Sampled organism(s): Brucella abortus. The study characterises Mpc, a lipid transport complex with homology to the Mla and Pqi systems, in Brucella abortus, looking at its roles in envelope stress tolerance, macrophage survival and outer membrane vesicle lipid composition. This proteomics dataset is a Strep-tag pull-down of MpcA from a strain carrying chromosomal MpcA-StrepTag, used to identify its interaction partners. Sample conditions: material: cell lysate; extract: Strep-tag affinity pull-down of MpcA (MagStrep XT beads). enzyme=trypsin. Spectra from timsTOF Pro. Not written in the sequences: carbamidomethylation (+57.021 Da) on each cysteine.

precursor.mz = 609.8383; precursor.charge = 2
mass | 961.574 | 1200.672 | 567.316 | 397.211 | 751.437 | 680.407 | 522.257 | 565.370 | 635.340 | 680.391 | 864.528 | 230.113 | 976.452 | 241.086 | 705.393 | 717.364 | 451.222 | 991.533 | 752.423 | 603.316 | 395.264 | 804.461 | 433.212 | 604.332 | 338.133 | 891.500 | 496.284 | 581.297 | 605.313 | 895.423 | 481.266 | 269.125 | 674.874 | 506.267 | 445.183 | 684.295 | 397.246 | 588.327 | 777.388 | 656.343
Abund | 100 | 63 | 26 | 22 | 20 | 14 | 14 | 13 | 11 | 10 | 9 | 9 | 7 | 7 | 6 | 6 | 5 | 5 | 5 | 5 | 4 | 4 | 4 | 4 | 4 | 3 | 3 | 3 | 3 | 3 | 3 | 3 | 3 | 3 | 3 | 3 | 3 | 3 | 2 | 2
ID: QEPLAIAVSYK (confidence 99%)
Modifications: none | Theoretical neutral mass: 1217.6656 Da | Share of listed intensity explained: 65% | Bonds covered: 7 of 10 | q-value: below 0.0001 | From protein: Large ribosomal subunit protein bL25 (rplY, Q57BY2) | Taxon: Brucella abortus | Precursor neutral mass: 1217.662 Da | Order not shown by the fragments: Q1-E2, S9-K11
Matched peaks: {"y9": 961.574, "y5": 567.316, "y3": 397.211, "y7": 751.437, "b5-NH3": 522.257, "int(PLAIAV)": 565.370, "b6-NH3": 635.340, "y6": 680.391, "y8": 864.528, "a2": 230.113, "b2-NH3": 241.086, "b7-H2O": 705.393, "b4-NH3": 451.222, "int(PLAI)": 395.264, "b8-H2O": 804.461, "b3-NH3": 338.133, "b9-H2O": 891.500, "y4": 496.284}